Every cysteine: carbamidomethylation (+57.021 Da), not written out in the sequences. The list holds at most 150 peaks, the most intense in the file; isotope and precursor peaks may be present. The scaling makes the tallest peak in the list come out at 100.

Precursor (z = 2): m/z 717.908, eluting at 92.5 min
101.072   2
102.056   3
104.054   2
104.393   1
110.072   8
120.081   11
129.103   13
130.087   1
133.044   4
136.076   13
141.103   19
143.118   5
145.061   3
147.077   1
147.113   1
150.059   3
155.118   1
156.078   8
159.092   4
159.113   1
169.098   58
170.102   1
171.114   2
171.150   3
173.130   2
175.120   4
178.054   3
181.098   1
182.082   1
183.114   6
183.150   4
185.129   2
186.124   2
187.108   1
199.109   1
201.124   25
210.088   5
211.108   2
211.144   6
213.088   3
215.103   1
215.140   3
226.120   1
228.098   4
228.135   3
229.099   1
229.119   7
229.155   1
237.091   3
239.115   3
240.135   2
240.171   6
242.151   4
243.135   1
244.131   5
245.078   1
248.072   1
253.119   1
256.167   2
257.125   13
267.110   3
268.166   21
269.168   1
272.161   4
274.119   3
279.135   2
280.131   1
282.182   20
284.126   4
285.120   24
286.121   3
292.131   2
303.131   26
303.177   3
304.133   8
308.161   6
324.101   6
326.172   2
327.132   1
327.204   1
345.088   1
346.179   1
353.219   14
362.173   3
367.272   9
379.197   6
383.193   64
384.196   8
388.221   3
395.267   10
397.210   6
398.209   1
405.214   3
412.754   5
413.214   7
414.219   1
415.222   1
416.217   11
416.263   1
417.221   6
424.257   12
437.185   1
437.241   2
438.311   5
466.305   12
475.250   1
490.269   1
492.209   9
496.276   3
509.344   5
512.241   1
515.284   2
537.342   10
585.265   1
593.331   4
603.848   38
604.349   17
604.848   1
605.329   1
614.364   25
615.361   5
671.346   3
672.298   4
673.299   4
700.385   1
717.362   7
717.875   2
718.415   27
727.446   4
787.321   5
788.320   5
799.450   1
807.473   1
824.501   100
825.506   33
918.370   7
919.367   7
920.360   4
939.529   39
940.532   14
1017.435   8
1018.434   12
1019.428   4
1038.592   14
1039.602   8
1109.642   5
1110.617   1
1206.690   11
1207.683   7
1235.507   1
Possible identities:
1) EVPAVDPLPTIQR (near certain, 99%)
Elemental formula: C64H107N17O20
Monoisotopic mass: 1433.7878 Da
Matched intensity: 44%
Backbone bonds with an ion: 10 of 12
Source protein: Opine dehydrogenase domain-containing protein (NEMVEDRAFT_v1g179381, A7RLH1)
Species: Nematostella vectensis
Precursor neutral mass: 1433.801 Da
Order not shown by the fragments: E1-V2, P9-T10
Fragment matches: [(101.072, "imm(Q)"), (102.056, "a1"), (175.120, "y1"), (201.124, "a2"), (211.108, "b2-18"), (229.119, "b2"), (268.166, "internal VPA"), (269.168, "internal VPA 13C"), (303.177, "y2"), (308.161, "b3-18"), (326.172, "b3"), (379.197, "b4-18"), (383.193, "internal PAVD"), (384.196, "internal PAVD 13C"), (397.210, "b4"), (412.754, "y7(2+)"), (416.263, "y3"), (496.276, "b5"), (593.331, "internal PAVDPL"), (603.848, "y11(2+)"), (604.349, "y11(2+) 13C"), (604.848, "y11(2+) 13C2"), (614.364, "y5"), (727.446, "y6"), (807.473, "y7-17"), (824.501, "y7"), (825.506, "y7 13C"), (939.529, "y8"), (940.532, "y8 13C"), (1038.592, "y9"), (1039.602, "y9 13C"), (1109.642, "y10"), (1206.690, "y11"), (1207.683, "y11 13C")]

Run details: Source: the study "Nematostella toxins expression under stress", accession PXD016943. The sample material stems from Nematostella vectensis. Recorded for this sample: material: whole polyps (3 females pooled); strain: North Carolina population; treatment: control (20 °C, normal conditions). Proteins were proteolysed with trypsin. Which instrument and fragmentation? Q Exactive and HCD.